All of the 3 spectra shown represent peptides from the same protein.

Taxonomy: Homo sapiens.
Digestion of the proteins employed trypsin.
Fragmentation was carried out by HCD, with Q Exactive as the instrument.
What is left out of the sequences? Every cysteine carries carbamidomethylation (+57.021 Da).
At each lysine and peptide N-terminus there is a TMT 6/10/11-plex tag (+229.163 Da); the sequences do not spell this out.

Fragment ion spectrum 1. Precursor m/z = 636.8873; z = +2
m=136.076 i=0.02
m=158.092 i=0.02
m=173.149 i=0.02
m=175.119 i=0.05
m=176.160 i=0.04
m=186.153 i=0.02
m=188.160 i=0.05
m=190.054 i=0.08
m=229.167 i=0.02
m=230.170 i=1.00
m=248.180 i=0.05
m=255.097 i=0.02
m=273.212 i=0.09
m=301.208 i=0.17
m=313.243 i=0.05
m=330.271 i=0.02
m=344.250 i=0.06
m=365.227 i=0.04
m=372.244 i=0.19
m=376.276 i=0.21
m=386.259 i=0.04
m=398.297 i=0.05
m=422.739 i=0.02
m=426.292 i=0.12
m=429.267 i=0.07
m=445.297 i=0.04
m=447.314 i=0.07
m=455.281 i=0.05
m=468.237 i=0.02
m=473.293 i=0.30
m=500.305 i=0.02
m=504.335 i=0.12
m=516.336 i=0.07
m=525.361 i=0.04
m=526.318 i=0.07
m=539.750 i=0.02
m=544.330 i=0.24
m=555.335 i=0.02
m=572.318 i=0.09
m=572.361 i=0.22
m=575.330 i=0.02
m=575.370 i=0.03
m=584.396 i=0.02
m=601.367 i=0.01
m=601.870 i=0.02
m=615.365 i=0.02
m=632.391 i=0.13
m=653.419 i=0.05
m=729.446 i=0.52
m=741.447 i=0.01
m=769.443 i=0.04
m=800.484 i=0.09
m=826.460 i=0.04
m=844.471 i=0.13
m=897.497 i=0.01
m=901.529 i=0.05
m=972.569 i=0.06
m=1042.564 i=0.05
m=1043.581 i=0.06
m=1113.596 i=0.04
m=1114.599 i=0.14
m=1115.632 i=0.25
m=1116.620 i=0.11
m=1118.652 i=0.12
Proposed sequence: AATAPGAGAK
Probability: 99%
Assigned peaks:
intact tag 230.170
a1+ 273.212
b1+ 301.208
a2+ 344.250
y6++ 365.227
b2+ 372.244
y1+ 376.276
a3+ 445.297
y2+ 447.314
b3-H2O+ 455.281
b3+ 473.293
y3+ 504.335
a4+ 516.336
b4-H2O+ 526.318
b4+ 544.330
y4+ 575.370
y5-NH3+ 615.365
y5+ 632.391
y6+ 729.446
a7+ 741.447
b7+ 769.443
y7+ 800.484
b8+ 826.460
b9+ 897.497
y8+ 901.529
y9+ 972.569

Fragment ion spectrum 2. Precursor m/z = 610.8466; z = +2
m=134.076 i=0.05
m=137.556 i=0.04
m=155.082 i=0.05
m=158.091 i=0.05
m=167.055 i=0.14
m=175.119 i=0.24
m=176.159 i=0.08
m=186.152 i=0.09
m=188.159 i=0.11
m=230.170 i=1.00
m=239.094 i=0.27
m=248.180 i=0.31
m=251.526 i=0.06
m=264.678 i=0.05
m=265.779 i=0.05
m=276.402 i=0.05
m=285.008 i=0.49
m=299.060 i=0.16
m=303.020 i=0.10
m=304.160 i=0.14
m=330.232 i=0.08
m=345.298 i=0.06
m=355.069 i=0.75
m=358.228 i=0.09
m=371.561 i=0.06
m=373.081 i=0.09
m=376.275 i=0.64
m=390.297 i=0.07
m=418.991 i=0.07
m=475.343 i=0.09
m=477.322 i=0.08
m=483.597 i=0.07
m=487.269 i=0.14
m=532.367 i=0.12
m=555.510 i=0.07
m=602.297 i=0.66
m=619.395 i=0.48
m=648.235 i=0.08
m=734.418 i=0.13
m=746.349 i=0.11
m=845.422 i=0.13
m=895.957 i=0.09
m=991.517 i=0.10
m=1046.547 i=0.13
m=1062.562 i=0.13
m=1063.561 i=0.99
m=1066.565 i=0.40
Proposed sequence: GAEDSGVK
Probability: 99%
Assigned peaks:
intact tag 230.170
a2+ 330.232
b2+ 358.228
y1+ 376.275
y2+ 475.343
b3+ 487.269
y3+ 532.367
b4+ 602.297
y4+ 619.395
y5+ 734.418
b6+ 746.349
b7+ 845.422

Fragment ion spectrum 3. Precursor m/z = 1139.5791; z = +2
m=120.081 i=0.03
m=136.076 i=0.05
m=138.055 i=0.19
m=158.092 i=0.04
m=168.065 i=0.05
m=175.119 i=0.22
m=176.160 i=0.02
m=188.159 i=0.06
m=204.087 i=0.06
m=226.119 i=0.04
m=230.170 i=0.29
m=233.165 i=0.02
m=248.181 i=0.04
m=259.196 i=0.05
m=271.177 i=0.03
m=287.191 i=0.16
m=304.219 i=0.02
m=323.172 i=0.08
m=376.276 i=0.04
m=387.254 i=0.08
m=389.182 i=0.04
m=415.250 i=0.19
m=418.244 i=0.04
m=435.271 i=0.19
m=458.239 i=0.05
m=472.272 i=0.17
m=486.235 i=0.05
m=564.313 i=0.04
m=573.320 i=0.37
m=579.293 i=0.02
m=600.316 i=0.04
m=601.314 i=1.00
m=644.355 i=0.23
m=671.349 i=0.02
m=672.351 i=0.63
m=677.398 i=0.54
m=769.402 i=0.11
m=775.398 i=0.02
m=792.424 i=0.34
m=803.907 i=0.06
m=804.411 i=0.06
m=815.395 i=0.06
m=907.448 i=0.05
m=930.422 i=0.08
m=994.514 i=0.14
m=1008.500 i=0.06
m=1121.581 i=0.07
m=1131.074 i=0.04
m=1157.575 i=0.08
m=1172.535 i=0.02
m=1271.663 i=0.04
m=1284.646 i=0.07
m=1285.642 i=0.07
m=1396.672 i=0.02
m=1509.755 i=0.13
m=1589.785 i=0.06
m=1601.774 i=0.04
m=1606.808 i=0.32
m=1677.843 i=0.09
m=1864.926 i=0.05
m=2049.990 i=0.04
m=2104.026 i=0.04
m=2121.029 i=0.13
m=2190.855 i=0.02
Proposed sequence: GQGEAPPQYLTDDLEFLR
Probability: 99%
Assigned peaks:
imm(F) 120.081
imm(Y) 136.076
y1-NH3+ 158.092
y1+ 175.119
int PQ 226.119
intact tag 230.170
a1+ 259.196
y2-NH3+ 271.177
b1+ 287.191
int PPQ 323.172
a2+ 387.254
int PQY 389.182
b2+ 415.250
y3-NH3+ 418.244
y3+ 435.271
b3+ 472.272
int PPQY 486.235
y4+ 564.313
a4+ 573.320
b4+ 601.314
a5+ 644.355
b5+ 672.351
y5+ 677.398
b6+ 769.402
y6-NH3+ 775.398
y6+ 792.424
y13++ 803.907
y13++ isotope 804.411
y7+ 907.448
b8+ 994.514
y8+ 1008.500
y9+ 1121.581
p-NH3++ 1131.074
b9+ 1157.575
y10+ 1284.646
y10+ isotope 1285.642
y12+ 1509.755
y13-NH3+ 1589.785
b13+ 1601.774
y13+ 1606.808
y14+ 1677.843
b17+ 2104.026

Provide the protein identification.
Transforming acidic coiled-coil-containing protein 2 (TACC2, O95359).